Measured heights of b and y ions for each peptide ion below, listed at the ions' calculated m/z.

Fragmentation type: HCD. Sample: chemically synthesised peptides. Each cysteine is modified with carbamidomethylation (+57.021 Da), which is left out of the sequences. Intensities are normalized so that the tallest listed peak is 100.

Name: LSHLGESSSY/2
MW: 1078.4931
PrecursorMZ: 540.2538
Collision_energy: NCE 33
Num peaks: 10
182.081 100 y1
201.123 5 b2
269.113 34 y2
338.182 43 b3
451.266 22 b4
508.288 10 b5
637.330 28 b6
724.362 13 b7
811.394 9 b8
898.427 8 b9

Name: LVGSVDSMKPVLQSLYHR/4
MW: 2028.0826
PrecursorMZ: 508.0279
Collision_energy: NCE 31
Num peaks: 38
175.119 23 y1
213.160 35 b2
238.124 4 y3^2
270.181 3 b3
294.666 3 y4^2
312.178 14 y2
338.182 7 y5^2
402.212 4 y6^2
458.754 5 y7^2
459.242 2 b9^2
475.241 54 y3
486.934 3 y12^3
508.288 7 y8^2
525.277 3 y13^3
556.814 22 y9^2
557.302 16 b11^2
558.299 12 y14^3
571.309 2 b6
587.310 6 y15^3
588.325 33 y4
606.317 15 y16^3
620.862 23 y10^2
639.340 4 y17^3
658.341 6 b7
675.357 67 y5
686.382 12 y11^2
721.390 4 b14^2
729.898 39 y12^2
787.411 100 y13^2
803.416 28 y6
836.946 17 y14^2
880.462 8 y15^2
908.972 17 y16^2
916.500 13 y7
1014.529 9 b10
1015.568 8 y8
1112.621 62 y9
1113.597 31 b11

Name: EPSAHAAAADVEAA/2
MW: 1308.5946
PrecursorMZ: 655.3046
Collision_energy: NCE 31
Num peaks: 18
161.092 84 y2
290.135 15 y3
461.207 38 b10^2
504.230 18 y5
510.741 49 b11^2
522.231 7 b5
575.267 44 y6
593.268 11 b6
610.781 4 b13^2
646.304 47 y7
664.305 15 b7
717.341 58 y8
735.342 18 b8
788.378 40 y9
806.379 20 b9
921.406 100 b10
1020.474 65 b11
1149.517 36 b12

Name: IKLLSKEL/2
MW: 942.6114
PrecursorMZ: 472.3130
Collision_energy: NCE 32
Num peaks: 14
132.102 20 y1
242.186 59 b2
261.145 2 y2
355.270 29 b3
389.239 34 y3
406.766 10 b7^2
415.771 67 y7^2
468.354 3 b4
476.271 61 y4
589.356 49 y5
683.481 4 b6
702.440 100 y6
812.524 6 b7
830.535 32 y7

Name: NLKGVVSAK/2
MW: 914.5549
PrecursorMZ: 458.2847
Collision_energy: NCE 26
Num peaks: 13
147.113 21 y1
218.150 4 y2
228.134 22 b2
305.182 14 y3
344.721 30 y7^2
401.263 29 y8^2
404.250 9 y4
512.319 3 b5
560.340 93 y6
611.388 4 b6
688.435 100 y7
698.420 4 b7
769.457 9 b8

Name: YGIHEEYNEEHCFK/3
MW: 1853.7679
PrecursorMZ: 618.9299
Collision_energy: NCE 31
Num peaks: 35
147.113 31 y1
221.092 33 b2
294.181 25 y2
296.139 39 y4^2
334.176 6 b3
360.660 11 y5^2
365.164 6 b6^2
425.182 8 y6^2
454.212 81 y3
471.235 31 b4
482.203 17 y7^2
503.717 17 b8^2
563.735 19 y8^2
568.238 8 b9^2
591.271 100 y4
600.278 25 b5
628.256 8 y9^2
692.777 36 y10^2
701.289 22 b11^2
720.313 56 y5
729.320 58 b6
761.307 100 y11^2
781.304 14 b12^2
817.849 8 y12^2
846.360 31 y13^2
849.356 39 y6
854.838 6 b13^2
892.384 33 b7
963.399 22 y7
1006.427 22 b8
1126.462 11 y8
1135.469 14 b9
1255.505 11 y9
1264.512 11 b10
1384.547 8 y10

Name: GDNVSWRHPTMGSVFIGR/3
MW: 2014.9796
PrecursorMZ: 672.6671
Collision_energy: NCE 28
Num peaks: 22
173.056 2 b2
175.119 5 y1
287.099 16 b3
386.167 3 b4
476.723 10 b8^2
492.293 10 y4
525.249 3 b9^2
532.781 32 y10^2
575.773 15 b10^2
641.293 4 b11^2
678.393 4 y6
679.362 11 y12^2
735.415 24 y7
772.401 26 y13^2
815.379 10 b7
815.917 100 y14^2
836.388 3 b15^2
865.451 17 y15^2
866.455 37 y8
952.438 38 b8
967.503 14 y9
1064.556 15 y10

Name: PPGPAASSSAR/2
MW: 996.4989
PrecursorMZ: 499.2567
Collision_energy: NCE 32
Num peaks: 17
175.119 12 y1
195.113 6 b2
252.134 7 b3
333.188 2 y3
373.693 55 y8^2
402.204 11 y9^2
420.224 6 b5
450.730 100 y10^2
491.261 2 b6
507.252 22 y5
578.289 28 y6
649.326 16 y7
746.379 22 y8
752.357 2 b9
803.401 61 y9
823.394 3 b10
900.453 46 y10

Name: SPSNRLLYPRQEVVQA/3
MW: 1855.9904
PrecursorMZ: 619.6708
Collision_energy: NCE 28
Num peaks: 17
185.092 2 b2
218.114 16 y2
317.182 2 y3
328.180 1 b6^2
384.722 2 b7^2
466.253 2 b8^2
592.830 2 b10^2
655.352 1 b6
721.381 55 b12^2
768.436 3 b7
770.915 83 b13^2
820.449 100 b14^2
829.453 11 y7
836.960 1 y14^2
884.479 13 b15^2
885.487 6 y15^2
926.505 2 y8

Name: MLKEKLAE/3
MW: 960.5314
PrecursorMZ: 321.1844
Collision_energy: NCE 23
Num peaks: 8
148.060 54 y1
219.098 10 y2
359.211 21 y6^2
407.746 19 b7^2
415.753 100 y7^2
460.277 12 y4
589.319 47 y5
717.414 17 y6

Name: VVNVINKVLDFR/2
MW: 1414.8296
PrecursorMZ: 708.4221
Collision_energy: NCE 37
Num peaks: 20
175.119 8 y1
199.144 20 b2
313.187 55 b3
322.187 100 y2
412.255 11 b4
437.214 4 y3
446.256 2 y7^2
502.798 2 y8^2
525.340 1 b5
550.298 7 y4
552.332 2 y9^2
609.354 2 y10^2
649.367 11 y5
658.888 1 y11^2
777.462 8 y6
866.546 1 b8
891.505 25 y7
1004.589 23 y8
1103.657 5 y9
1217.700 11 y10